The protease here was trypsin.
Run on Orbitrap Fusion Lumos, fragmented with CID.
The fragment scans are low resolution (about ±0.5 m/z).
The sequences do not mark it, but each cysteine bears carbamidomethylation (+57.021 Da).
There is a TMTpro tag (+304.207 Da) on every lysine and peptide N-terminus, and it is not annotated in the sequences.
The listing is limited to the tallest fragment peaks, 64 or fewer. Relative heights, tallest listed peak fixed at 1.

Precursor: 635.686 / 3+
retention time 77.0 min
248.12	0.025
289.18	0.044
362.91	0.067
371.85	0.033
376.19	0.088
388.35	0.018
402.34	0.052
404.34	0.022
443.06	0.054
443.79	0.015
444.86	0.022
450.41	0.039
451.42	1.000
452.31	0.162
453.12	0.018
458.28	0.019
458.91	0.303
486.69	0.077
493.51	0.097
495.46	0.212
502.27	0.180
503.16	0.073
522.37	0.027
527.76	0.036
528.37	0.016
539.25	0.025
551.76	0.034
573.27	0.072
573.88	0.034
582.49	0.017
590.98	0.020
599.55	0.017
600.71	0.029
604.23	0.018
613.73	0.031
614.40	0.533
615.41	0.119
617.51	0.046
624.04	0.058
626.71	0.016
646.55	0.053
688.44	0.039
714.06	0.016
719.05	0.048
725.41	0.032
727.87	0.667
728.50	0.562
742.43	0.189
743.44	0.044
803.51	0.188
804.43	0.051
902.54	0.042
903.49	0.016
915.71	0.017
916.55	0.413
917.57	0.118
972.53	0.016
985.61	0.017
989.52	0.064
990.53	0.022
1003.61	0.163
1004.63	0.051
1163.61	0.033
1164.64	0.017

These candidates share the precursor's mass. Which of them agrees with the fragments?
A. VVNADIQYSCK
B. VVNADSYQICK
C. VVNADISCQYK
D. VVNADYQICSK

C, namely VVNADISCQYK.

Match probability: 99%
Explained peaks: [(451.42, "y1 +K"), (614.40, "y2 +Y"), (742.43, "y3 +Q"), (371.85, "y3(2+)"), (902.54, "y4 +C"), (989.52, "y5 +S"), (495.46, "y5(2+)"), (551.76, "y6(2+) +I"), (404.34, "b1 +V"), (617.51, "b3 +VN"), (688.44, "b4 +A"), (803.51, "b5 +D"), (402.34, "b5(2+)"), (916.55, "b6 +I"), (458.91, "b6(2+)"), (1003.61, "b7 +S"), (502.27, "b7(2+)"), (1163.61, "b8 +C"), (646.55, "b9(2+) +Q"), (727.87, "b10(2+) +Y"), (725.41, "y3-NH3"), (493.51, "b7-H2O(2+)"), (573.27, "b8-H2O(2+)"), (719.05, "b10-H2O(2+)"), (376.19, "a1"), (452.31, "y1 isotope"), (615.41, "y2 isotope"), (743.44, "y3 isotope"), (804.43, "b5 isotope"), (903.49, "y4 isotope"), (917.57, "b6 isotope"), (990.53, "y5 isotope"), (1004.63, "b7 isotope"), (1164.64, "b8 isotope")]